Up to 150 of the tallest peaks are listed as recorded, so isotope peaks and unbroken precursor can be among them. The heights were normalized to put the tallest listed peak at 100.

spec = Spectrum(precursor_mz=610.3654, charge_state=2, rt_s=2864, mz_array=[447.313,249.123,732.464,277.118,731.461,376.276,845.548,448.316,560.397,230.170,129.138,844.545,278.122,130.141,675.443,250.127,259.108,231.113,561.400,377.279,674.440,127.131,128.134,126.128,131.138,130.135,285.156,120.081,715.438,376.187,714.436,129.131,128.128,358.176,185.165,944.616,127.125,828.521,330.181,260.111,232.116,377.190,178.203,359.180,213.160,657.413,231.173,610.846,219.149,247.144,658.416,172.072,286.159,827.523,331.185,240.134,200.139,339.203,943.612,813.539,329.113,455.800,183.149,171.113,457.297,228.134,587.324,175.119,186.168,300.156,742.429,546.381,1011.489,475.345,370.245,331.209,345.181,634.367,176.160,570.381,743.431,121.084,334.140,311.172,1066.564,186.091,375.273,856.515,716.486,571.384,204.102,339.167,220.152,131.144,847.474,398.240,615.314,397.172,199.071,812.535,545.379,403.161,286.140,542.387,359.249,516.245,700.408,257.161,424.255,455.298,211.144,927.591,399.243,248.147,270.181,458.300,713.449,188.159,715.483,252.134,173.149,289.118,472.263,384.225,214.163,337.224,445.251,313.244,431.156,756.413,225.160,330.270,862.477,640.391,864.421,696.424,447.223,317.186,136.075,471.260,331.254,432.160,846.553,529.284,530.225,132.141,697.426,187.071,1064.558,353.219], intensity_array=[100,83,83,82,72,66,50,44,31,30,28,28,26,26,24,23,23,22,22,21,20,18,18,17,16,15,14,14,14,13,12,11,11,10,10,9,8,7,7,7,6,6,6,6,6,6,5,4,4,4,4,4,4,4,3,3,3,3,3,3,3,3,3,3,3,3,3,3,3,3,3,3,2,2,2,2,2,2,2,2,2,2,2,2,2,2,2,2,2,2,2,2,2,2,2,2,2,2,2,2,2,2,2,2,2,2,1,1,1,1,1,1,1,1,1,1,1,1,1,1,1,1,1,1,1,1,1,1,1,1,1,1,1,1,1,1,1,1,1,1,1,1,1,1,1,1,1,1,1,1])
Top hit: EFVLGNLAK(+229.16) [99%]
Mods: a TMT 6/10/11-plex tag on K9
Monoisotopic mass: 1218.7175 Da
Intensity explained: 72%
Species: Mus musculus
Neutral mass: 1218.716 Da
Identified fragments: imm(F) at 120.081, imm(F) 13C at 121.084, reporter at 126.128, reporter at 127.125, reporter at 127.131, reporter at 128.128, reporter at 128.134, reporter at 129.131, reporter at 129.138, reporter at 130.135, reporter at 130.141, reporter at 131.138, reporter at 131.144, reporter 13C at 132.141, int. LG at 171.113, int. GN at 172.072, int. VL-CO at 185.165, int. VL-CO 13C at 186.168, int. NL-CO at 200.139, int. VL at 213.160, int. VL 13C at 214.163, int. FV-CO at 219.149, int. NL at 228.134, intact tag at 230.170, intact tag 13C at 231.173, int. FV at 247.144, int. FV 13C at 248.147, a2 at 249.123, a2 13C at 250.127, b2-H2O at 259.108, b2-H2O 13C at 260.111, int. VLG at 270.181, b2 at 277.118, b2 13C at 278.122, int. LGN at 285.156, int. LGN 13C at 286.159, b3-H2O at 358.176, y1-NH3 at 359.249, b3 at 376.187, y1 at 376.276, b3 13C at 377.190, y1 13C at 377.279, int. VLGN at 384.225, int. LGNL at 398.240, y2 at 447.313, y2 13C at 448.316, b4-H2O at 471.260, y3-H2O at 542.387, y3 at 560.397, y3 13C at 561.400, y4-NH3 at 657.413, y4-NH3 13C at 658.416, y4 at 674.440, y5-NH3 at 714.436, y5 at 731.461, y6-NH3 at 827.523, y6 at 844.545, y7 at 943.612

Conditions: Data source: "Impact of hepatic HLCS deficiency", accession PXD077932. The sample comes from Mus musculus. Conditions of this sample: run type: fraction series; material: liver; genotype: Hlcs floxed; time: 24 h fasted; tmt mix: eGFP-injected control and iCre-injected Hlcs liver knockout; fraction: 2. Digestion: trypsin. Fragmentation was carried out by HCD, with Orbitrap Fusion Lumos as the instrument.